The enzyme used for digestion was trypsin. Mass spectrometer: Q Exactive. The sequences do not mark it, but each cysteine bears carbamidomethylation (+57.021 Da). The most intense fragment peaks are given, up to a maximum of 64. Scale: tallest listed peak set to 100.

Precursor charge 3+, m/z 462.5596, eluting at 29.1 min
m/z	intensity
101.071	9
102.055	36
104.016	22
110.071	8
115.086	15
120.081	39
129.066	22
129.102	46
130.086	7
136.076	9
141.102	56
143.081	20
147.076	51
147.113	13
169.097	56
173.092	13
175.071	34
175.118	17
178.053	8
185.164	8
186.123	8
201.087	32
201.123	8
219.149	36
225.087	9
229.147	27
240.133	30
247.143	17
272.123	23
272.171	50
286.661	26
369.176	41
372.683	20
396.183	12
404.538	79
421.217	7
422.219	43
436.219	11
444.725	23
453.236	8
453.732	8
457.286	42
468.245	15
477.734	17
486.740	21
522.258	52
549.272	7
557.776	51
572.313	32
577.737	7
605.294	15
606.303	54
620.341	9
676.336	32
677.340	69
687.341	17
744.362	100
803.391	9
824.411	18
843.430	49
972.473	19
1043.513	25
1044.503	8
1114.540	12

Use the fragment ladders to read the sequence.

Precursor m/z = 462.5596, charge = 3+, neutral mass = 1384.657 Da.

The y series is read from the C-terminus and starts from water plus a proton (19.018):
y1 175.118: +156.100 = R
y2 272.171: +97.053 = P
y4 457.286: +185.115 = a gap that fits G + K (order open)
y5 572.313: +115.027 = D
y6 687.341: +115.028 = D
y7 744.362: +57.021 = G
y8 843.430: +99.068 = V
y9 972.473: +129.043 = E
y10 1043.513: +71.040 = A
y11 1114.540: +71.027 = A
From the final y ion to the full peptide (MH+): 271.12 = a gap that fits D + R (order open)

b ladder (N-terminus first), start = proton (1.007):
b2 175.071: +174.064 = tentatively S + S
b3 272.123: +97.052 = P

That gives [174.064 Da]PAAEVGDD[185.115 Da]PR; these steps do not settle the rest.

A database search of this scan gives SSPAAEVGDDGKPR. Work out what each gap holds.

174.064 = SS (calculated 174.064)
185.115 = GK (calculated 185.116)
Peptide mass: 1384.658 Da (calculated).

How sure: 99%
What each peak is:
744.362 y7
404.538 y12^3
141.102 PA-CO internal
169.097 PA internal
606.303 y12^2
522.258 y10^2
557.776 y11^2
147.076 a2
272.171 y2
843.430 y8
422.219 y8^2
457.286 y4
369.176 PAAE internal
102.055 imm(E)
175.071 b2
572.313 y5
201.087 AE internal
240.133 PAA internal
229.147 y4^2
286.661 y5^2
1043.513 y10
272.123 b3
486.740 y9^2
372.683 y7^2
143.081 AA internal
972.473 y9
175.118 y1
477.734 y9-H2O^2
687.341 y6
468.245 PAAEV internal
115.086 AA-CO internal
173.092 AE-CO internal
396.183 b5-H2O
1114.540 y11
186.123 GK internal